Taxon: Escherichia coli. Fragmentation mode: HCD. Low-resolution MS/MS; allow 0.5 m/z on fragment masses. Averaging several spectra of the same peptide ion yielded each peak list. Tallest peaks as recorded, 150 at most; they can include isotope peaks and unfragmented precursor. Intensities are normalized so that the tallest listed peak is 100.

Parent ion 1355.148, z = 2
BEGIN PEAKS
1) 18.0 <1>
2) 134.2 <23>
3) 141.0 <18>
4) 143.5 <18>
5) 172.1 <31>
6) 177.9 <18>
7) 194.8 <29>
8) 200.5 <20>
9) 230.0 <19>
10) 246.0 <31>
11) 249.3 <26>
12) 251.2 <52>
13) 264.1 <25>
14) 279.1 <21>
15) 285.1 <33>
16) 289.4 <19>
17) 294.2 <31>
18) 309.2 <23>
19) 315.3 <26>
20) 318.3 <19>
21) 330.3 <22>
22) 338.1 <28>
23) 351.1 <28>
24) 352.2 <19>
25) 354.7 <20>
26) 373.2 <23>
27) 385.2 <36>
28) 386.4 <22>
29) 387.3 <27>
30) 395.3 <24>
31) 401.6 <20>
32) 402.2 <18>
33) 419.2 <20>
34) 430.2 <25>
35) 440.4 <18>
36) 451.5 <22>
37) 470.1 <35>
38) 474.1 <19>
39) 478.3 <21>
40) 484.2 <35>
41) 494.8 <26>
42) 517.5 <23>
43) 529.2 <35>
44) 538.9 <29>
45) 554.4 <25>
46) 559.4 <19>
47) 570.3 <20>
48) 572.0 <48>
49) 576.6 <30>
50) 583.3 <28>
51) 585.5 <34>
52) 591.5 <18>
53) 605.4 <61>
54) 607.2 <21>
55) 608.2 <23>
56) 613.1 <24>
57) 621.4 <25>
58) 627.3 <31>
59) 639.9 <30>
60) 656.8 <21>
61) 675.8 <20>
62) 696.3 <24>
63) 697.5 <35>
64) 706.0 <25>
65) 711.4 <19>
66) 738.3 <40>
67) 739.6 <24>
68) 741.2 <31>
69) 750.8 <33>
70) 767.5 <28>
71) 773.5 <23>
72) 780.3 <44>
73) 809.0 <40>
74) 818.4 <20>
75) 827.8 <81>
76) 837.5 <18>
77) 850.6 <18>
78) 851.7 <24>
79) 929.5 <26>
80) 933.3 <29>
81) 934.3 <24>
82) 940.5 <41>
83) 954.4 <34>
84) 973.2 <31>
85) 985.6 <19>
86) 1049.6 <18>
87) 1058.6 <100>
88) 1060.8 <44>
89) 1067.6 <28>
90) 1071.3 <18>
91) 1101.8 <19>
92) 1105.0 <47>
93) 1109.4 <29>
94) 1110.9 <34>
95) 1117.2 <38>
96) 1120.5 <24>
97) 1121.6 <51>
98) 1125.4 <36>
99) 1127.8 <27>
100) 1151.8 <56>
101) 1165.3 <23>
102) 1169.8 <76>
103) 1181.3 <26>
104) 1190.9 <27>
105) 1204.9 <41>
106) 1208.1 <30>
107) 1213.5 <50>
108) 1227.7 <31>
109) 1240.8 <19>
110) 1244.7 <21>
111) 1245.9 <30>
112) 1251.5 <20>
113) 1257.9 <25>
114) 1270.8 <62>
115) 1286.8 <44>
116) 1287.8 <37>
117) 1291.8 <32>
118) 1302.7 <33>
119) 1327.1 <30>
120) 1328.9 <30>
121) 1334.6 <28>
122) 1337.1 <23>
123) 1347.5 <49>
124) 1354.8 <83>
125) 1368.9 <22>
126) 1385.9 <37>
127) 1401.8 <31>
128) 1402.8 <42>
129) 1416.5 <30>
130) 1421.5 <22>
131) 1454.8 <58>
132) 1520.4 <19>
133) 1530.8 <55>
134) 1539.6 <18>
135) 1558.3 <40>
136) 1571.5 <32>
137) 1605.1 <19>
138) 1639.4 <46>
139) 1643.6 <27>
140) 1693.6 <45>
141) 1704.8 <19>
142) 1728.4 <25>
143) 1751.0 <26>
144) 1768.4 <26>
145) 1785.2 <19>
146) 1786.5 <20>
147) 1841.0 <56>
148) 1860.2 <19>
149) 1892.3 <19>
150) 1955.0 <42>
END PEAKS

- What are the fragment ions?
  387.3: y3 +VIR | 929.5: y8 | 1058.6: y9 +E | 1286.8: y11 +LD | 1401.8: y12 +D | 1530.8: y13 +E | 1841.0: y15 +FY | 1169.8: y20^2 | 1213.5: y21^2 +S | 1327.1: y23^2 +NI | 172.1: b2 +GN | 627.3: b7 | 1287.8: y11 isotope

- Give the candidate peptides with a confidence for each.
  GNISPSAELFYEDLDEADNIEVIR [99%]

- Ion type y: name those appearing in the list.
  y3, y8, y9, y11, y12, y13, y15, y20, y21 and y23.